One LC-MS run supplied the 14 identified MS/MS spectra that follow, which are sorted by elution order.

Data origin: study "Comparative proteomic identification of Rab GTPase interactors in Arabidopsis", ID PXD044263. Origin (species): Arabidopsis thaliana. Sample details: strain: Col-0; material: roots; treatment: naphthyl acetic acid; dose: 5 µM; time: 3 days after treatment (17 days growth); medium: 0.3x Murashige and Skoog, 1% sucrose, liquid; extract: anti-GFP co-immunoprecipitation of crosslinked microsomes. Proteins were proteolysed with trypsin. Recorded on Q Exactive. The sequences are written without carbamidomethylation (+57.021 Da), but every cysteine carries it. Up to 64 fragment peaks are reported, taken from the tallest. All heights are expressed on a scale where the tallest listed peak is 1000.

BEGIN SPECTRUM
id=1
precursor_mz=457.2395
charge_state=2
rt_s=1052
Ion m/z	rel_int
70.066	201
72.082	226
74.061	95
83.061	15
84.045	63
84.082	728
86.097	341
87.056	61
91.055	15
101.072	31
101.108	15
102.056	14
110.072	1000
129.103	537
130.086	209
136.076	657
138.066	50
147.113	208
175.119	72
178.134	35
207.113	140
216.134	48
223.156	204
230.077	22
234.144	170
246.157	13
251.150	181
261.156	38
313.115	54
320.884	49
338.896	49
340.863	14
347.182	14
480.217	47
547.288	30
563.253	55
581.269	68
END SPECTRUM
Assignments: 147.11: y1, 234.14: y2, 251.15: b2, 480.22: b4, 581.27: b5, 129.10: y1-18, 130.09: y1-17, 216.13: y2-18, 347.18: b3-18, 563.25: b5-18, 223.16: a2, 230.08: internal ND, 72.08: imm. V, 74.06: imm. T, 84.08: imm. K-17, 86.10: imm. L/I, 87.06: imm. N, 101.11: imm. K, 110.07: imm. H
Peptide candidates: {"HLNDTVSK": "99%"}

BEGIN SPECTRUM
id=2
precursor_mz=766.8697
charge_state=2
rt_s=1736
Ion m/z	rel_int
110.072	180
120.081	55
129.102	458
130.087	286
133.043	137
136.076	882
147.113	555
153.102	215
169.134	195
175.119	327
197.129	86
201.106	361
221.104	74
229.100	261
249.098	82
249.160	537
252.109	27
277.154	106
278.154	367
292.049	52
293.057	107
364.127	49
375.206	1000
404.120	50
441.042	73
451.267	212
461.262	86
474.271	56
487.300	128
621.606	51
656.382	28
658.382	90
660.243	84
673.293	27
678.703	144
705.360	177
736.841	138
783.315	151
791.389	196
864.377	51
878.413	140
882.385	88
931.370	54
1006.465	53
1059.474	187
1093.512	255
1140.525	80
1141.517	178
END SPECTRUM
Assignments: 147.11: y1, 278.15: y2, 375.21: y3, 474.27: y4, 277.15: b2, 931.37: b7, 1059.47: b8, 129.10: y1-18, 130.09: y1-17, 1140.53: b9-18, 1141.52: b9-17, 249.16: a2, 169.13: internal VP-28, 197.13: internal VP, 201.11: internal PM-28, 229.10: internal PM, 252.11: internal HN, 404.12: internal CDQ, 110.07: imm. H, 133.04: imm. C(cam), 136.08: imm. Y
Peptide candidates: {"YLCDQHNKVPMK": "99%"}

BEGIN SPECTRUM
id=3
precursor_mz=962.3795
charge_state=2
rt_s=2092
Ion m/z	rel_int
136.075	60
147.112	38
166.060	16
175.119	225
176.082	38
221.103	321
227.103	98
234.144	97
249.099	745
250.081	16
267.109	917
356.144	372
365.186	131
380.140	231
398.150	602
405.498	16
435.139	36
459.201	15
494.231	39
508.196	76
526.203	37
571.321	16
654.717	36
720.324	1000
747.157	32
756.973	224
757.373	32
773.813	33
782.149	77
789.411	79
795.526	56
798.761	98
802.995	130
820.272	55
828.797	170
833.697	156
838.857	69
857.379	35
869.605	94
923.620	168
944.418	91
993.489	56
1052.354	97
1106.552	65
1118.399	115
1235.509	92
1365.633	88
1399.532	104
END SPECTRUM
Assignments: 147.11: y1, 234.14: y2, 365.19: y3, 494.23: y4, 720.32: y6, 857.38: y7, 944.42: y8, 1235.51: y10, 267.11: b2, 398.15: b3, 526.20: b4, 249.10: b2-18, 380.14: b3-18, 508.20: b4-18, 227.10: internal PE, 356.14: internal PEE, 136.08: imm. Y
Peptide candidates: {"EHMQYCMSHPEEMSK": "99%"}

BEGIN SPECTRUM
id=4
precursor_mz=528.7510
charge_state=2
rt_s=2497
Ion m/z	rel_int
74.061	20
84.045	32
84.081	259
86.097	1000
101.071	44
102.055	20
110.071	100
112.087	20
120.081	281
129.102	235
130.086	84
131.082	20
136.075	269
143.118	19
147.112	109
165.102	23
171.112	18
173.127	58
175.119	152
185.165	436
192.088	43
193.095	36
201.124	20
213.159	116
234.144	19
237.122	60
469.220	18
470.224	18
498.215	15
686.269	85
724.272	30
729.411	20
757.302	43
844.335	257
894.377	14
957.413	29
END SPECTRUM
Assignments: 175.12: y1, 469.22: y3, 686.27: y5, 757.30: y6, 844.34: y7, 957.41: y8, 213.16: b2, 185.17: a2, 173.13: internal LS-28, 201.12: internal LS, 86.10: imm. L/I, 112.09: imm. R-17, 136.08: imm. Y
Peptide candidates: {"VLSAGCYMR": "99%"}

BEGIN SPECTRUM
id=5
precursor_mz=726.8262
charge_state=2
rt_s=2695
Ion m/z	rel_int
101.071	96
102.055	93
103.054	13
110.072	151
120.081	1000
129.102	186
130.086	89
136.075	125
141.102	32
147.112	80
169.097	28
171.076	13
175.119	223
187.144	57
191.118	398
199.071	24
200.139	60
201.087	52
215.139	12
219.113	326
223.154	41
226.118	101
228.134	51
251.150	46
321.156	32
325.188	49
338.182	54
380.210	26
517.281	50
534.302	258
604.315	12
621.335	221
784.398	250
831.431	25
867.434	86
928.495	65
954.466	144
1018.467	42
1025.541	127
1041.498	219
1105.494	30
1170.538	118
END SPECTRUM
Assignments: 175.12: y1, 338.18: y2, 534.30: y4, 621.34: y5, 784.40: y6, 1018.47: y8, 1105.49: y9, 219.11: b2, 321.16: y2-17, 517.28: y4-17, 867.43: y7-64, 954.47: y8-64, 1041.50: y9-64, 1170.54: y10-64, 191.12: a2, 201.09: internal AE, 102.06: imm. E, 120.08: imm. F, 136.08: imm. Y
Peptide candidates: {"FAESSM(+15.99)YSPVYR": "99%"}

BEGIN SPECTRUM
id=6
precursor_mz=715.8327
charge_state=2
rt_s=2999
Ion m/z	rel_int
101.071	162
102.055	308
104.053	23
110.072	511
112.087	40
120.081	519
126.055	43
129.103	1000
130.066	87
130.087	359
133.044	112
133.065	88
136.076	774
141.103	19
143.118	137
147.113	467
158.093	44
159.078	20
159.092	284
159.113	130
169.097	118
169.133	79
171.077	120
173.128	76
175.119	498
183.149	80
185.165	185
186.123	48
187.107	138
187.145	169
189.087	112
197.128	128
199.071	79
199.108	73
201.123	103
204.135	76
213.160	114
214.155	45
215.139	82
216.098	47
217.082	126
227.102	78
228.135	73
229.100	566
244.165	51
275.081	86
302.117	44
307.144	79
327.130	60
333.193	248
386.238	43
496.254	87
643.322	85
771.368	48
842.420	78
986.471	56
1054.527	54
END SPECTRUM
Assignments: 147.11: y1, 333.19: y2, 496.25: y3, 643.32: y4, 986.47: y7, 187.11: b2, 129.10: y1-18, 130.09: y1-17, 169.10: b2-18, 159.11: a2, 101.07: imm. Q, 102.06: imm. E, 120.08: imm. F, 136.08: imm. Y, 159.09: imm. W
Peptide candidates: {"VSEESQQFYWK": "99%"}

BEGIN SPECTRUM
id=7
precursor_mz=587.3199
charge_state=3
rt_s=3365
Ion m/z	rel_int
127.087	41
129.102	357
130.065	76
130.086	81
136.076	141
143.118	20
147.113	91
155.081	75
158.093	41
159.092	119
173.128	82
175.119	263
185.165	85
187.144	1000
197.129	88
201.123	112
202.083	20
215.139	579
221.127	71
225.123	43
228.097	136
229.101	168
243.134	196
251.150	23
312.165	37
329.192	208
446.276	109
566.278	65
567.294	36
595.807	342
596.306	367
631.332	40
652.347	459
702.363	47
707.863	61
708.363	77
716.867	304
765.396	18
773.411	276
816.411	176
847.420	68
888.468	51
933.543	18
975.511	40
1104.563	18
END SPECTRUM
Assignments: 175.12: y1, 329.19: y3, 567.29: y10^2, 595.81: y11^2, 652.35: y12^2, 716.87: y13^2, 773.41: y14^2, 215.14: b2, 158.09: y1-17, 312.17: y3-17, 631.33: y5-17, 702.36: y6-17, 816.41: y7-17, 197.13: b2-18, 707.86: b13-17^2, 187.14: a2, 127.09: internal PG-28, 155.08: internal PG, 202.08: internal SN, 225.12: internal IE-18, 243.13: internal IE, 136.08: imm. Y, 596.31: y11^2 iso1, 708.36: b13-17^2 iso1
Peptide candidates: {"TLIELGSNVNAYRPGR": "90%"}

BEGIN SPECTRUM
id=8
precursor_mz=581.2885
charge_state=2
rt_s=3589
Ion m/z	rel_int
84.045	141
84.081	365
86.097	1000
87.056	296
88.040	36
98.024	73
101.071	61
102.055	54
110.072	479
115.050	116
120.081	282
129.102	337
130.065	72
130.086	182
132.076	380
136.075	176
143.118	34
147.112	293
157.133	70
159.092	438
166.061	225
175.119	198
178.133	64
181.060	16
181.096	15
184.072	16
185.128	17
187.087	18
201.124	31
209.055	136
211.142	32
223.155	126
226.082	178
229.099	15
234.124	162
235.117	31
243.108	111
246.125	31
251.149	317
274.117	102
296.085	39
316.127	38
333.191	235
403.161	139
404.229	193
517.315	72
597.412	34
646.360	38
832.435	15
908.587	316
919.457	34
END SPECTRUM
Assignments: 147.11: y1, 333.19: y2, 404.23: y3, 517.32: y4, 646.36: y5, 832.44: y6, 919.46: y7, 243.11: b2, 129.10: y1-18, 130.09: y1-17, 226.08: b2-17, 87.06: a1, 403.16: internal SWE, 84.05: imm. E-18, 84.08: imm. K-17, 86.10: imm. L/I, 101.07: imm. Q, 102.06: imm. E, 159.09: imm. W
Peptide candidates: {"NQSWEIAWK": "99%"}

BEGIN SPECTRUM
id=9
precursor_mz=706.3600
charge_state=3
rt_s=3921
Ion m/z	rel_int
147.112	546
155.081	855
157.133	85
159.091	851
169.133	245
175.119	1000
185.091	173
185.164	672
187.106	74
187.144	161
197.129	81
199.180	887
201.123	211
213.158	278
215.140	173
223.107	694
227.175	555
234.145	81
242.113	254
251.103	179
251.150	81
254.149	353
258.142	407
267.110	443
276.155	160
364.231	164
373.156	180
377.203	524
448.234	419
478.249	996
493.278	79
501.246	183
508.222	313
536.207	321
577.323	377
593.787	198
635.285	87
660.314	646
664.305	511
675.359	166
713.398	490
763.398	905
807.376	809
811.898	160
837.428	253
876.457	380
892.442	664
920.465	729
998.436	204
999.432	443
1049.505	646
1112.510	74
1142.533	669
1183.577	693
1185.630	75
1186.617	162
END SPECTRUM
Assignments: 147.11: y1, 276.16: y2, 377.20: y3, 478.25: y4, 577.32: y5, 763.40: y6, 892.44: y7, 1142.53: y9, 213.16: b2, 713.40: b7, 876.46: b8, 258.14: y2-18, 811.90: b14-17^2, 185.16: a2, 242.11: internal PGS, 373.16: internal PGSM, 635.29: internal PGSMYV, 159.09: imm. W
Peptide candidates: {"VLKPGSMYVSYEWVTTEK": "99%"}

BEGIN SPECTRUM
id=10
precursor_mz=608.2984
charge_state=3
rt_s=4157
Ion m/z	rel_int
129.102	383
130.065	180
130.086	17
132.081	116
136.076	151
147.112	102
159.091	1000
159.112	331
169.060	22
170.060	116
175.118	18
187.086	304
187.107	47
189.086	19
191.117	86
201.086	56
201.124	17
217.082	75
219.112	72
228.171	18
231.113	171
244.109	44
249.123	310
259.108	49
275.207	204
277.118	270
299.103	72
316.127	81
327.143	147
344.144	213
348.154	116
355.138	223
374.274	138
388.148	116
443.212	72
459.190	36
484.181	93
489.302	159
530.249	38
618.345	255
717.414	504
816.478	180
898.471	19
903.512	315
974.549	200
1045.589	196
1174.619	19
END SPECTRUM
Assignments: 147.11: y1, 275.21: y2, 374.27: y3, 489.30: y4, 618.35: y5, 717.41: y6, 816.48: y7, 903.51: y8, 974.55: y9, 1045.59: y10, 1174.62: y11, 129.10: y1-18, 130.09: y1-17, 169.06: b2-18, 355.14: b3-18, 484.18: b4-18, 159.11: internal SV-28, 187.11: internal SV, 201.09: internal EA, 228.17: internal VK, 244.11: internal GW, 249.12: internal EF-28, 259.11: internal EF-18, 277.12: internal EF, 316.13: internal WE, 344.14: internal VED, 348.15: internal FEA, 443.21: internal VVED, 159.09: imm. W
Peptide candidates: {"EGWEFEAASVVEDVKK": "99%"}

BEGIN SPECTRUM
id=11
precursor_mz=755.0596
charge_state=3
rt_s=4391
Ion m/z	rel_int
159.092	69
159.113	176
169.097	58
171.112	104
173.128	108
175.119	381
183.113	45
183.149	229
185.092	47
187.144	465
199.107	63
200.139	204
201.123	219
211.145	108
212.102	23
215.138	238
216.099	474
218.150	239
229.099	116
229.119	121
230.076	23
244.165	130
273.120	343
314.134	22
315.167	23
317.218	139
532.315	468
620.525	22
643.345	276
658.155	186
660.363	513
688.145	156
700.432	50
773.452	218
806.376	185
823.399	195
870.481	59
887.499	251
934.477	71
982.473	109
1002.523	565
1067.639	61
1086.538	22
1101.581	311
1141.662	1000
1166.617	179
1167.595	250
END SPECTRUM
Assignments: 218.15: y2, 317.22: y3, 159.11: y3^2, 532.32: y5, 660.36: y6, 773.45: y7, 887.50: y8, 1002.52: y9, 1101.58: y10, 806.38: b7, 934.48: b8, 200.14: y2-18, 201.12: y2-17, 643.35: y6-17, 870.48: y8-17, 315.17: internal SQV
Peptide candidates: {"YPTM(+15.99)SPLKEVVDNIQSQVAK": "99%"}

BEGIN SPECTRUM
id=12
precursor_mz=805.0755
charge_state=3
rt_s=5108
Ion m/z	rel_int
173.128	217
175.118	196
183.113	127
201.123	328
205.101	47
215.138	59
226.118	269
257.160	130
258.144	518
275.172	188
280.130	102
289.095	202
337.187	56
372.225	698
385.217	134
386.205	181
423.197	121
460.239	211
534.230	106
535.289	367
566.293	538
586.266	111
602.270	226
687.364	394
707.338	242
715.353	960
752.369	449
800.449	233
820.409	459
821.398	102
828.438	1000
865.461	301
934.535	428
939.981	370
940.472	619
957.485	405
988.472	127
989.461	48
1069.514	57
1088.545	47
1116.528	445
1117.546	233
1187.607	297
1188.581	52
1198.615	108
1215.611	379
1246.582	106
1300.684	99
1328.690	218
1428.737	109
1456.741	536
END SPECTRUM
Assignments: 275.17: y2, 372.23: y3, 535.29: y4, 707.34: y6, 820.41: y7, 957.49: y8, 1198.62: y10, 602.27: b5, 715.35: b6, 828.44: b7, 988.47: b8, 1116.53: b9, 1215.61: b10, 1328.69: b11, 1456.74: b12, 939.98: b16^2, 257.16: y2-18, 258.14: y2-17, 687.36: a6, 800.45: a7, 1187.61: a10, 1300.68: a11, 226.12: internal PQ, 289.10: internal CQ, 423.20: internal HLGD
Peptide candidates: {"MRAENLICQVLQHLGDYPQK": "99%"}

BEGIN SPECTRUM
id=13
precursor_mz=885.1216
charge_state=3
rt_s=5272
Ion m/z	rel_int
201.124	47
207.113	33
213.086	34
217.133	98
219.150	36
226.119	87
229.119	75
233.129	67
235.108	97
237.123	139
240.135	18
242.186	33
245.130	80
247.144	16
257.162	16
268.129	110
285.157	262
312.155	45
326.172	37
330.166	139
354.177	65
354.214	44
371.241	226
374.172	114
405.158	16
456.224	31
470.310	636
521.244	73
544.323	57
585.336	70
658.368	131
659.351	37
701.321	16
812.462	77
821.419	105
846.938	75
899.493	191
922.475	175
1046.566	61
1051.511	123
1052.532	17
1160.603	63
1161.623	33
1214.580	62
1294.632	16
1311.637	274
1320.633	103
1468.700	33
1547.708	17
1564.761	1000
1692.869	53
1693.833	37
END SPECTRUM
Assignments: 371.24: y3, 470.31: y4, 585.34: y5, 812.46: y7, 899.49: y8, 1046.57: y9, 1160.60: y10, 1320.63: y11, 1564.76: y13, 1692.87: y14, 846.94: y14^2, 285.16: b3, 354.21: y3-17, 268.13: b3-17, 354.18: b4-18, 257.16: a3, 201.12: internal LS, 207.11: internal SF-28, 217.13: internal PF-28, 219.15: internal FV-28, 229.12: internal VE, 235.11: internal SF, 242.19: internal LK, 245.13: internal PF, 247.14: internal FV, 312.16: internal DVP, 330.17: internal VET, 405.16: internal PFC
Peptide candidates: {"NGLSFVETLKPFCNFSNIDVPVR": "99%"}

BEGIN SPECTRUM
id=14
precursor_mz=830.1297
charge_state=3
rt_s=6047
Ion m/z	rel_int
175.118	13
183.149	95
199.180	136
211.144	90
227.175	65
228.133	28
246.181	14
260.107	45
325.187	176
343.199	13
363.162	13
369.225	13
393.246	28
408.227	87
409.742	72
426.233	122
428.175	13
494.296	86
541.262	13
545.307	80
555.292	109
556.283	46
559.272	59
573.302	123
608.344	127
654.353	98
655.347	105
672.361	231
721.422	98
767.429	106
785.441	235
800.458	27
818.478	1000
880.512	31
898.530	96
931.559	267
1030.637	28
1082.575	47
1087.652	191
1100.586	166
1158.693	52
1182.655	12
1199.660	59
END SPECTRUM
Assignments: 246.18: y2, 393.25: y3, 494.30: y4, 608.34: y5, 721.42: y6, 818.48: y7, 409.74: y7^2, 931.56: y8, 1030.64: y9, 1087.65: y10, 1158.69: y11, 227.18: b2, 672.36: b6, 785.44: b7, 898.53: b8, 1100.59: b10, 1199.66: b11, 800.46: y7-18, 654.35: b6-18, 767.43: b7-18, 880.51: b8-18, 1082.58: b10-18, 199.18: a2, 183.15: internal IP-28, 211.14: internal IP, 228.13: internal LN, 260.11: internal MAG, 325.19: internal PLN, 343.20: internal TQL, 426.23: internal PLNT, 573.30: internal PLNTF
Peptide candidates: {"LLSETQLLSDVMAGVIPLNTFVK": "99%"}